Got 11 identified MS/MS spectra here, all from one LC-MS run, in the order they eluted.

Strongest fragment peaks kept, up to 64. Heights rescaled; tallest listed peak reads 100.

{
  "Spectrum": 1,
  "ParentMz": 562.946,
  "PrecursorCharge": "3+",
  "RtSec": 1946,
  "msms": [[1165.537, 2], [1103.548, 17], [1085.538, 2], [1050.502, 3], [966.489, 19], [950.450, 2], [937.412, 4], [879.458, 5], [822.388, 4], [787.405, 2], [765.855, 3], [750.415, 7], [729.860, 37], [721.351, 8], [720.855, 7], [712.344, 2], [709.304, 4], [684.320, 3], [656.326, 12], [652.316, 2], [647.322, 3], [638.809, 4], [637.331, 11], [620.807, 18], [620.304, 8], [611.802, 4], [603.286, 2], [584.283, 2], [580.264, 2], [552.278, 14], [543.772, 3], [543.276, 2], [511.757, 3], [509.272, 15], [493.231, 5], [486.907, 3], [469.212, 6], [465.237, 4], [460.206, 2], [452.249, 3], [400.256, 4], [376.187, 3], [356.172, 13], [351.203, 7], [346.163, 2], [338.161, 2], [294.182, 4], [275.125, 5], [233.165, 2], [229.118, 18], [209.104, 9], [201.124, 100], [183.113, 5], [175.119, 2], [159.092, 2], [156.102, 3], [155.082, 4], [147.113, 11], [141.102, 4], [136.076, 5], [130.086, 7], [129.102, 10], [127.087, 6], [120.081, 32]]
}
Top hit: DLFAHHSEIQGTGFK
P(correct): 0.99
Competing matches: none found
Modifications: none; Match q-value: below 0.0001; Taxon: Cupriavidus necator; Observed mass: 1685.816 Da
Fragment assignments:
a2	201.12
y13++	729.86
imm. F	120.08
y9	966.49
b2	229.12
y11++	620.81
y10	1103.55
y5	509.27
y10++	552.28
internal FAH	356.17
y12++	656.33
y1	147.11
y6	637.33
y1-H2O	129.10
internal AH	209.10
y6-NH3	620.30
y13-H2O++ 13C	721.35
y1-NH3	130.09
y7	750.42
y13-H2O++	720.86
y3	351.20
b8++	469.21
y8	879.46
internal HH	275.13
internal FAHH	493.23
y11-H2O++	611.80
b8	937.41
y2	294.18
b3	376.19
y13+++	486.91
y12-H2O++	647.32
y4	452.25
b9	1050.50
y10-H2O++	543.28
b8-H2O++	460.21
internal AHH	346.16
y10-H2O	1085.54
b5	584.28

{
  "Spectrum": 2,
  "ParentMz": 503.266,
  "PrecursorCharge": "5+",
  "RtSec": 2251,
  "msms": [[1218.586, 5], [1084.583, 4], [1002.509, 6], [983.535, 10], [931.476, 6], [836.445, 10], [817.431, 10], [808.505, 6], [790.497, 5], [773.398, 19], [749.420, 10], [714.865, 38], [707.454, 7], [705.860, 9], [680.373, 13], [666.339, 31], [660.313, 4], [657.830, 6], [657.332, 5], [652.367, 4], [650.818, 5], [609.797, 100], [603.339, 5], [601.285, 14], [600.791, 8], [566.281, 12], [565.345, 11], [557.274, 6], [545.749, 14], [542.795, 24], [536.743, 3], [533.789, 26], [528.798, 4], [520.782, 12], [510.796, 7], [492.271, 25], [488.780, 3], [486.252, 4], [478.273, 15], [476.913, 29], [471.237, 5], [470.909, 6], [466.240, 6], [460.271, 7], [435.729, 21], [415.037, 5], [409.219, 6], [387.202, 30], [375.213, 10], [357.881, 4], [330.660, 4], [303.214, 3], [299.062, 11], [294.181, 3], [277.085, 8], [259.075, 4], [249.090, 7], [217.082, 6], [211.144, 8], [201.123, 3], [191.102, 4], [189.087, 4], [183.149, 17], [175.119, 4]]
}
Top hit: M[+15.9949]EGGIRLPLTPLSEANHDYVRK
P(correct): 0.99
Competing matches: none found
Modifications: oxidation on M1; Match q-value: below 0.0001; Taxon: Cupriavidus necator; Observed mass: 2511.294 Da
Fragment assignments:
y10++	609.80
y12++	714.87
y11++	666.34
b7++	387.20
y12+++	476.91
b10-H2O++	533.79
b9++	492.27
b10++	542.80
b8++	435.73
b7	773.40
internal LP-CO	183.15
y10-NH3++	601.29
y5	680.37
y9++	566.28
y4	565.35
b9	983.54
y6	817.43
y12-H2O++	705.86
b2	277.09
internal LP	211.14
y10-H2O++	600.79
a2	249.09
y7++	466.24
internal SE	217.08
y6++	409.22
y11-NH3++	657.83
y8	1002.51
y9-H2O++	557.27
y7	931.48
y11-H2O++	657.33
y10	1218.59
b6++	330.66
b2-H2O	259.08
b6	660.31
internal SE-CO	189.09
b10	1084.58
y2	303.21
internal LS	201.12

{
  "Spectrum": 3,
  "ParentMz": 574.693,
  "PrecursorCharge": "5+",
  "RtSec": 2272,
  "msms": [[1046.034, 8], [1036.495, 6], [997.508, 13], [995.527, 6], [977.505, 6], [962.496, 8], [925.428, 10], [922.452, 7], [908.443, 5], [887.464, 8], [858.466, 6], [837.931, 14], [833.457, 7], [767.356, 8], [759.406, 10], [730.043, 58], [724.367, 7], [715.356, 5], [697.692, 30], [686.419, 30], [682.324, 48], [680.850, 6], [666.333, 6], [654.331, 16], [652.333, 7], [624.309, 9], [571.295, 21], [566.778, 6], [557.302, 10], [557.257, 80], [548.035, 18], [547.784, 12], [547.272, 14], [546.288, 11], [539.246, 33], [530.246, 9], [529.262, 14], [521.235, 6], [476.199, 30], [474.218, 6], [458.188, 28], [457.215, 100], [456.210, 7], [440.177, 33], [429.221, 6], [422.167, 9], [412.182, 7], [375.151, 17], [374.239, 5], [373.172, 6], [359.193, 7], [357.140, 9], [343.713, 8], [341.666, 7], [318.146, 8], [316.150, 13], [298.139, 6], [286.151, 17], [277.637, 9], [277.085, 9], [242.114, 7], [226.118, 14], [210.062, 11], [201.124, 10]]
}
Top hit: REGGGPQPPGYVSNLLHDHVNVGDQVK
P(correct): 0.99
Competing matches: none found
Modifications: none; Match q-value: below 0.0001; Taxon: Cupriavidus necator; Observed mass: 2868.429 Da
Fragment assignments:
b5	457.22
y20+++	730.04
b7	682.32
y19+++	697.69
b2	286.15
a7	654.33
internal PQ	226.12
y10-NH3++	547.27
y15++	837.93
y5-NH3	529.26
y18++	997.51
y5	546.29
y7	759.41
b6++	277.64
y11++	624.31
y16++	887.46
y19++	1046.03
internal PGY	318.15
b7++	341.67
a5	429.22
y12++	680.85
y9	995.53
y8	858.47
b26+++	908.44
y3	374.24

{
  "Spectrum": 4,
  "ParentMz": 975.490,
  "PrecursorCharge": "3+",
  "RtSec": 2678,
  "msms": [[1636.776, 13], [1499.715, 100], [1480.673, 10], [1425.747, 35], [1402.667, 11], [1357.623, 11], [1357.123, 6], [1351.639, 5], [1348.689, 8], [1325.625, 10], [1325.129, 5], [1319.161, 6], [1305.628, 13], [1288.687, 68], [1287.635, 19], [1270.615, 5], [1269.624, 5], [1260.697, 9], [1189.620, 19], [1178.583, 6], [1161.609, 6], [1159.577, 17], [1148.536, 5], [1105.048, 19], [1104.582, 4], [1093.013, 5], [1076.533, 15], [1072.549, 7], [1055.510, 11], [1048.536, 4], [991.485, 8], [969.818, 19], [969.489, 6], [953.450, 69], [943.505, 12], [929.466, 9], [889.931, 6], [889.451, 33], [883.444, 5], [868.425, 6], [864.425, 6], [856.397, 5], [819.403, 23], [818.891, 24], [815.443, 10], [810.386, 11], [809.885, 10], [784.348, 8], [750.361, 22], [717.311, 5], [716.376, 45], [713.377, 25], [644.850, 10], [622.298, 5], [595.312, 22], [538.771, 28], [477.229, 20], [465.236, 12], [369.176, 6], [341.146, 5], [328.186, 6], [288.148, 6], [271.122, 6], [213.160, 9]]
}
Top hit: MRHYEIVFIVHPDQSEQVPAMIER
P(correct): 0.99
Competing matches: none found
Modifications: none; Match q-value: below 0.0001; Taxon: Cupriavidus necator; Observed mass: 2923.448 Da
Fragment assignments:
y13	1499.72
b10	1288.69
y6	716.38
b11	1425.75
b8++	538.77
b11++	713.38
y14++	818.89
b9++	595.31
y13++	750.36
b9	1189.62
y11	1287.64
b18++	1105.05
precursor-NH3+++	969.82
y10	1159.58
b8	1076.53
y14	1636.78
b7++	465.24
y8	943.51
y14-H2O++ 13C	810.39
b17++	1055.51
y12	1402.67
y14-H2O++	809.89
b10++	644.85
y7	815.44
a10	1260.70
internal IV	213.16
b7	929.47
b16++	991.49
y9	1072.55
precursor-H2O+++	969.49
b2-NH3	271.12
y15++	868.43
b2	288.15
y22++	1319.16
b14++	883.44
internal PDQ	341.15
y11-NH3	1270.62
b5	717.31
y11-H2O	1269.62
a8	1048.54
y19++	1104.58

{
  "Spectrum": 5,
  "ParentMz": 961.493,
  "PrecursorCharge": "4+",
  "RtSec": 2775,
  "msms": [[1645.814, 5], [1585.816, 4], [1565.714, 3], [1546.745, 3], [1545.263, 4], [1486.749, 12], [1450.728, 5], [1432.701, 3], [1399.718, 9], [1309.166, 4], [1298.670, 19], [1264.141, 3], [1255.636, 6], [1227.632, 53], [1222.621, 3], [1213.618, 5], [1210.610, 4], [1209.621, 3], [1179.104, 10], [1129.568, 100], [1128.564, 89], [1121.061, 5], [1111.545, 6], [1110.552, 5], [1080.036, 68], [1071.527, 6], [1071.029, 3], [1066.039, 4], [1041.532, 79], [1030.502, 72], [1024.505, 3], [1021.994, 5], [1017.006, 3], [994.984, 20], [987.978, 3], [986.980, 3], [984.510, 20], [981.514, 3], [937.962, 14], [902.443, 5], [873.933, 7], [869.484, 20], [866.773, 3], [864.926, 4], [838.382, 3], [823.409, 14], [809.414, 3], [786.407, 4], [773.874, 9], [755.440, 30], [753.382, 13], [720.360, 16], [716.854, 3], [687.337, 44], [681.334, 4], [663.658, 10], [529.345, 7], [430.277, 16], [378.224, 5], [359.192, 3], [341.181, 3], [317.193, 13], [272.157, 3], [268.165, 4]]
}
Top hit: LASLGATVMHGHDAANVTGANAVVVSTAVSGDNPEVLAAR
P(correct): 0.99
Competing matches: none found
Modifications: none; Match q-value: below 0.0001; Taxon: Cupriavidus necator; Observed mass: 3841.943 Da
Fragment assignments:
b24++	1129.57
y11	1128.56
y10	1041.53
b22++	1030.50
b23++	1080.04
y12	1227.63
b22+++	687.34
y7	755.44
b21++	994.98
y9	984.51
y8	869.48
y13	1298.67
b23+++	720.36
y4	430.28
b17++	823.41
b20++	937.96
b24+++	753.38
y3	317.19
y15	1486.75
b25++	1179.10
b21+++	663.66
b16++	773.87
y14	1399.72
b18++	873.93
y5	529.35
b23-NH3++	1071.53
y11-NH3	1111.55
b24-NH3++	1121.06
y7++	378.22
b26-H2O++	1213.62
b17	1645.81
b19++	902.44
y11-H2O	1110.55
b22-NH3++	1021.99
y16	1585.82
b14++	681.33
b25+++	786.41
b18-H2O++	864.93
y12-NH3	1210.61
y10-NH3	1024.51
b16	1546.75
b23-H2O++	1071.03
b15++	716.85
internal VSTA	359.19
b10	981.51
b3	272.16
b26++	1222.62
b27-H2O++	1264.14
b15	1432.70
y12-H2O	1209.62

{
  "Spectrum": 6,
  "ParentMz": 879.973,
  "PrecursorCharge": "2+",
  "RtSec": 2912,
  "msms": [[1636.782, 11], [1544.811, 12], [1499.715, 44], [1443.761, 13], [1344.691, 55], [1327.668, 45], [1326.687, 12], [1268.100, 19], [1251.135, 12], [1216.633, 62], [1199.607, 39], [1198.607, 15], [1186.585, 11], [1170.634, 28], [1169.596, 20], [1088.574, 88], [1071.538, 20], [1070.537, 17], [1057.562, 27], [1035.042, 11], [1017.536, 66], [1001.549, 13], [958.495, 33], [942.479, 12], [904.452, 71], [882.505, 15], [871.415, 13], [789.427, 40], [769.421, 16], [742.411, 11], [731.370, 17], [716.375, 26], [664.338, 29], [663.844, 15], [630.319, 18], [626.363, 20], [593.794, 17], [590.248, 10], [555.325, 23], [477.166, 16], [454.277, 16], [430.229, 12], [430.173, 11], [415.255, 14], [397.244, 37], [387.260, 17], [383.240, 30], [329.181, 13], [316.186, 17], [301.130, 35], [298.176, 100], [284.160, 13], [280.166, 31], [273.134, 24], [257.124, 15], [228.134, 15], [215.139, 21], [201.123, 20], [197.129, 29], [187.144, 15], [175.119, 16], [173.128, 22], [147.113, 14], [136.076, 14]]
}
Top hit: ITTVQQAIDYATAHVK
P(correct): 0.99
Competing matches: none found
Modifications: none; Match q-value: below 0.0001; Taxon: Cupriavidus necator; Observed mass: 1757.931 Da
Fragment assignments:
b3-H2O	298.18
y10	1088.57
y8	904.45
y9	1017.54
y11	1216.63
y12	1344.69
y12-NH3	1327.67
y7	789.43
y11-NH3	1199.61
b4-H2O	397.24
y3	383.24
y12-NH3++	664.34
b2-H2O	197.13
y5	555.33
internal TV-CO	173.13
b2	215.14
y6	626.36
internal TV	201.12
y10-NH3	1071.54
a4	387.26
b3	316.19
y4	454.28
internal QQ	257.12
y12-H2O++	663.84
internal VQ	228.13
a2	187.14
y1	147.11
b4	415.26
imm. Y	136.08
internal TVQ	329.18
y13	1443.76
y12-H2O	1326.69
y14	1544.81
internal TTVQ	430.23
b7	742.41
Probably co-isolated: HYEIVFIVHPDQSEQVPAMIER [z=3] - y1 175.12, b2 301.13, b3 430.17, y6 716.38, b8 1001.55, y13 1499.72, y14 1636.78

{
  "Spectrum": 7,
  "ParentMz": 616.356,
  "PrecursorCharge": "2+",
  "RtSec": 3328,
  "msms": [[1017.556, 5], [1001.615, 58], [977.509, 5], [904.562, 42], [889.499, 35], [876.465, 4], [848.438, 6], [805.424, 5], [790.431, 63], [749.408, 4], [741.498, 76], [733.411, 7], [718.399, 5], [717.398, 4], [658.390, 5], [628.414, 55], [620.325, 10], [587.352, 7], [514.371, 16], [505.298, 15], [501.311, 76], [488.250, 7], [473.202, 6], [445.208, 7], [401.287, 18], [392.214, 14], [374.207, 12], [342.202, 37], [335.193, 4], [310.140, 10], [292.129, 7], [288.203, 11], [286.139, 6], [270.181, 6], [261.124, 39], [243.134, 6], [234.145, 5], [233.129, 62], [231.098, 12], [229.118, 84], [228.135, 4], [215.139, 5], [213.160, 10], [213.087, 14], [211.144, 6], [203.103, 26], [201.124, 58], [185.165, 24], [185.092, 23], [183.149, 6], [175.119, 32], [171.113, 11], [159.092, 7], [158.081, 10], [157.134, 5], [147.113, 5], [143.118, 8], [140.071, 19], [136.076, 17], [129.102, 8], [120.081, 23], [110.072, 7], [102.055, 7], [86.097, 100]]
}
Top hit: ETPYLNILLR
P(correct): 0.99
Competing matches: none found
Modifications: none; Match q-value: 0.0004; Observed mass: 1230.697 Da
Fragment assignments:
imm. L/I	86.10
y8++	501.31
y6	741.50
internal PY-CO	233.13
y8	1001.62
y5	628.41
y7	904.56
internal PY	261.12
y1	175.12
a2	203.10
y3	401.29
imm. Y	136.08
y4	514.37
b2-H2O	213.09
internal PYL	374.21
b2	231.10
y2	288.20
b3-H2O	310.14
internal PYLN	488.25
a1	102.06
b4-H2O	473.20
internal LN	228.14

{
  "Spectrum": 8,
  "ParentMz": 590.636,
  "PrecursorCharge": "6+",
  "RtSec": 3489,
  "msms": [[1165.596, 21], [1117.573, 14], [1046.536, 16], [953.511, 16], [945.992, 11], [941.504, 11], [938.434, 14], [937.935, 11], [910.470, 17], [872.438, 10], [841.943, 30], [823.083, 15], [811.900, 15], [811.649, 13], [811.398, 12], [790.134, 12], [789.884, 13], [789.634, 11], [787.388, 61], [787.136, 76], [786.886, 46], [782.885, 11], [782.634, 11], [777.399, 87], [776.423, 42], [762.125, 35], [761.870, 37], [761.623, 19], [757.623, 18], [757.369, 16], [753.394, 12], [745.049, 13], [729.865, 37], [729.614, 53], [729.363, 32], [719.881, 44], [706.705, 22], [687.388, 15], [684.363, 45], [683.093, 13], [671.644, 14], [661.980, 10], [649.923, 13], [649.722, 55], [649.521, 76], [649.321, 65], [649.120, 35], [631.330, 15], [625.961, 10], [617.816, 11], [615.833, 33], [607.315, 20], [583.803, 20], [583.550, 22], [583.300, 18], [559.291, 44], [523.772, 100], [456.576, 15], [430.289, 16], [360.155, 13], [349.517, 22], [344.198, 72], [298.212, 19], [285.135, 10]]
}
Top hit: IIAPTEWNFHPDGAVAHMLAHLAPFDAADVRR
P(correct): 0.99
Competing matches: none found
Modifications: none; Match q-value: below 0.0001; Taxon: Cupriavidus necator; Observed mass: 3537.772 Da
Fragment assignments:
y9++	523.77
y22+++	777.40
y6++	344.20
y12++	684.36
y13++	719.88
y10++	559.29
y14++	776.42
y11++	615.83
y15++	841.94
y9+++	349.52
y20+++	706.71
y22++	1165.60
y16+++	607.32
b3	298.21
y16++	910.47
y3	430.29
y9	1046.54
y6	687.39
y12+++	456.58
y23+++	823.08
y10	1117.57
internal PFD	360.16
y21+++	745.05
y17++	945.99
internal FH	285.14

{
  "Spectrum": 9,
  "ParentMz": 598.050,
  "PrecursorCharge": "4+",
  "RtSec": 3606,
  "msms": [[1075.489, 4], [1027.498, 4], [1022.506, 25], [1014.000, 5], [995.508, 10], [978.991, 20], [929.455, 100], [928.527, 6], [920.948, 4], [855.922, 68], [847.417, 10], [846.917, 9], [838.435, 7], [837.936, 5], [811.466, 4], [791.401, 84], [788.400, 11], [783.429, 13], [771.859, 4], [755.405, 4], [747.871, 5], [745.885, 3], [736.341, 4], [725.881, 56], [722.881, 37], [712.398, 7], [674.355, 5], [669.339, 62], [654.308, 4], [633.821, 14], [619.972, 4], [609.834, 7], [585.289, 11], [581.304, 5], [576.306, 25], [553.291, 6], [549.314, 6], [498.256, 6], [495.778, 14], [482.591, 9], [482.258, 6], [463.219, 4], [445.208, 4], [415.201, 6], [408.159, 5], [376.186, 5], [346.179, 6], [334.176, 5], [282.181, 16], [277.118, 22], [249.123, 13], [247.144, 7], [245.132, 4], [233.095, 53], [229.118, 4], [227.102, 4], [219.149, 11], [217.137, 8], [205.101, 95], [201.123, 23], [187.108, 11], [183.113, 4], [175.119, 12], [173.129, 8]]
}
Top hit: TMLSVFEMLADRPDVVSHWR
P(correct): 0.99
Competing matches: none found
Modifications: none; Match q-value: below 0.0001; Taxon: Cupriavidus necator; Observed mass: 2388.171 Da
Fragment assignments:
y15++	929.46
a2	205.10
y13++	791.40
y14++	855.92
y11++	669.34
y12++	725.88
b2	233.10
y9++	576.31
y17++	1022.51
internal LS	201.12
internal FE	277.12
y16++	978.99
y10++	633.82
y6	783.43
internal FE-CO	249.12
y1	175.12
internal VF-CO	219.15
y4	585.29
internal SV	187.11
y14-NH3++	847.42
y8	995.51
y14-H2O++	846.92
internal ML-CO	217.14
internal LS-CO	173.13
internal VF	247.14
b3	346.18
y3	498.26
b4-H2O	415.20
internal VFE	376.19
internal FEM	408.16
internal SVF	334.18
y17-NH3++	1014.00
internal ML	245.13
internal LS-H2O	183.11
y15+++	619.97
internal SVFE	463.22
y15-NH3++	920.95
internal EMLA	445.21

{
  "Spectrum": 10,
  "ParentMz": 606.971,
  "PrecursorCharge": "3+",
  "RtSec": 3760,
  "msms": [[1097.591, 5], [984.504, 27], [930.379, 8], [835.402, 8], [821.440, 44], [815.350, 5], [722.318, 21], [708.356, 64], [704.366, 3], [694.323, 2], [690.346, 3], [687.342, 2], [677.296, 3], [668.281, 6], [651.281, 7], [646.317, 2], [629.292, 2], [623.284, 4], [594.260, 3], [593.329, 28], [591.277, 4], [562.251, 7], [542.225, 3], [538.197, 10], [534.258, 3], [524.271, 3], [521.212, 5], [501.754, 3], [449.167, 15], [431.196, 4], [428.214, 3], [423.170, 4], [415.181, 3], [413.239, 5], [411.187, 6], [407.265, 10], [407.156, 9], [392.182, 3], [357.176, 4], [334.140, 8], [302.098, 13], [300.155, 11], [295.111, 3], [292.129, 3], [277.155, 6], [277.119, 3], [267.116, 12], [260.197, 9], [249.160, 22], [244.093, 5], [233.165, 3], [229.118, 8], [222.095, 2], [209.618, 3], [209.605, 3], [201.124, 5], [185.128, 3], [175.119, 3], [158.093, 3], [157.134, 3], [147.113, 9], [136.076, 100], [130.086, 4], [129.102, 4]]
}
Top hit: MYQDLALYIDGEFIK
P(correct): 0.99
Competing matches: none found
Modifications: none; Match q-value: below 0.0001; Taxon: Cupriavidus necator; Observed mass: 1817.891 Da
Fragment assignments:
imm. Y	136.08
y6	708.36
y7	821.44
y5	593.33
y8	984.50
internal LY-CO	249.16
b6	722.32
internal DGEF	449.17
internal DGE	302.10
a2	267.12
internal DLA	300.16
y3	407.27
b4	538.20
y1	147.11
y2	260.20
internal YQD	407.16
b7	835.40
internal DL	229.12
internal GEF	334.14
b5	651.28
internal LY	277.16
y9	1097.59
internal DLAL	413.24
internal DL-CO	201.12
internal QD	244.09
y1-H2O	129.10
y1-NH3	130.09
internal QDL	357.18
b3	423.17
a5	623.28
internal YQ	292.13
internal QDLA	428.21
b2	295.11
internal IDGE	415.18
y6-H2O	690.35
internal EF	277.12
internal LA-CO	157.13
internal YID	392.18
internal LA	185.13
a6	694.32

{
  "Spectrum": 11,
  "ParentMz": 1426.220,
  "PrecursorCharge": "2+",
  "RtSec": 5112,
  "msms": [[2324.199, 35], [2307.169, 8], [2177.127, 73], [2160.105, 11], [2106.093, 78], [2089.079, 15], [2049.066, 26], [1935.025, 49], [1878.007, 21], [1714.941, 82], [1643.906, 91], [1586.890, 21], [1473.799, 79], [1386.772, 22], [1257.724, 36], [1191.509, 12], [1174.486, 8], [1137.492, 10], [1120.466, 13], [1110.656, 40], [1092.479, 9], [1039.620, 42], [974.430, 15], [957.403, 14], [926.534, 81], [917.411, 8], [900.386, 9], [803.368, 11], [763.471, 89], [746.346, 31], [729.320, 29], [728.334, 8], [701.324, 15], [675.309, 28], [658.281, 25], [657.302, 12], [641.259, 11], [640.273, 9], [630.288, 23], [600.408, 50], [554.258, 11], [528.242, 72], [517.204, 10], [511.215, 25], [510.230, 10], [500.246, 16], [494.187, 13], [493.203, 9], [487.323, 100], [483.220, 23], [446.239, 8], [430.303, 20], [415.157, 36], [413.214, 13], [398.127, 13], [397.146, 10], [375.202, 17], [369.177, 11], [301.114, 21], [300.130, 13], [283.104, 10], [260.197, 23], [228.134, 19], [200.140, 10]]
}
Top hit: DGQNLFAGNGYAGLSEFALYYIGGIIK
P(correct): 0.99
Competing matches: none found
Modifications: none; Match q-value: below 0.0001; Taxon: Cupriavidus necator; Observed mass: 2850.425 Da
Fragment assignments:
y5	487.32
y15	1643.91
y7	763.47
y16	1714.94
y8	926.53
y13	1473.80
y20	2106.09
y21	2177.13
b5	528.24
y6	600.41
y18	1935.03
y9	1039.62
y10	1110.66
b4	415.16
y11	1257.72
y22	2324.20
b7	746.35
b7-NH3	729.32
b6	675.31
y19	2049.07
b6-NH3	658.28
b5-NH3	511.22
y2	260.20
y12	1386.77
y17	1878.01
y14	1586.89
b3	301.11
y4	430.30
internal NL	228.13
internal NLF	375.20
a5	500.25
b10	974.43
y20-NH3	2089.08
b10-NH3	957.40
internal GQN	300.13
internal GQNL	413.21
b4-NH3	398.13
b11-NH3	1120.47
b6-H2O	657.30
b12-NH3	1191.51
y21-NH3	2160.11
b8	803.37
b11	1137.49
internal NL-CO	200.14
b5-H2O	510.23
b4-H2O	397.15
b3-H2O	283.10
b9-NH3	900.39
y22-NH3	2307.17
b7-H2O	728.33
b9	917.41
internal NLFA	446.24

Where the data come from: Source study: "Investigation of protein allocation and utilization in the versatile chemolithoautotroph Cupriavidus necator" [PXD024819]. The sample derives from Cupriavidus necator H16. Conditions of this sample: strain: H16 (DSM 428); genome: GCA_000009285.2; material: whole cells; setting: chemostat steady state; medium: minimal medium, ammonium limitation (fructose carbon source); dilution rate: 0.20 per hour. Cleavage enzyme: trypsin. Note that the data were acquired on Q Exactive HF with HCD fragmentation.